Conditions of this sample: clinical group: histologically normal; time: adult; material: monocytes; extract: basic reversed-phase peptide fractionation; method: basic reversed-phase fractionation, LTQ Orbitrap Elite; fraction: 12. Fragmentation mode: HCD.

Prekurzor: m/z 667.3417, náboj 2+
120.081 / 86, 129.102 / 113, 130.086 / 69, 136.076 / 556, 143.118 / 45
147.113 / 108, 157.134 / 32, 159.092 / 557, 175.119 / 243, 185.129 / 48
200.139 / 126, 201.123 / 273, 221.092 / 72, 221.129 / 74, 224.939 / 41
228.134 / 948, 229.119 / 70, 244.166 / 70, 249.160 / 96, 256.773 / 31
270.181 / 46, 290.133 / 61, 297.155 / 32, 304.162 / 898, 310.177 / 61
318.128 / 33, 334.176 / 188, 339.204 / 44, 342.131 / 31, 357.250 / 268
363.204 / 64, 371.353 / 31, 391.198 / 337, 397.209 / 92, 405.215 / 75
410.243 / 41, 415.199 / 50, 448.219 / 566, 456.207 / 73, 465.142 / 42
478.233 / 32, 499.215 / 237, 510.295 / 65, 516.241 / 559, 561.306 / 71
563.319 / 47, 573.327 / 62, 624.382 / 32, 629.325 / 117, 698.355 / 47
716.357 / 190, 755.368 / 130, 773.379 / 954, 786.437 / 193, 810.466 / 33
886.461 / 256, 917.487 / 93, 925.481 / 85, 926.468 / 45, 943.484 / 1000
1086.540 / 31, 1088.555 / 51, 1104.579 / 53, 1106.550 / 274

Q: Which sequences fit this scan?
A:
#1 [Carbamyl]-ALYGLGSIPDER | 99%

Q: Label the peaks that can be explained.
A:
175.12 y1+ +R
304.16 y2+ +E
516.24 y4+ +PD
629.33 y5+ +I
716.36 y6+ +S
773.38 y7+ +G
886.46 y8+ +L
943.48 y9+ +G
1106.55 y10+ +Y
228.13 b2+ +[Carbamyl]-AL
391.20 b3+ +Y
448.22 b4+ +G
561.31 b5+ +L
499.22 y4-NH3+
755.37 y7-H2O+
925.48 y9-H2O+
200.14 a2+
363.20 a3+
201.12 int. SI
221.09 int. YG
334.18 int. LYG
342.13 int. PDE
136.08 Y immonium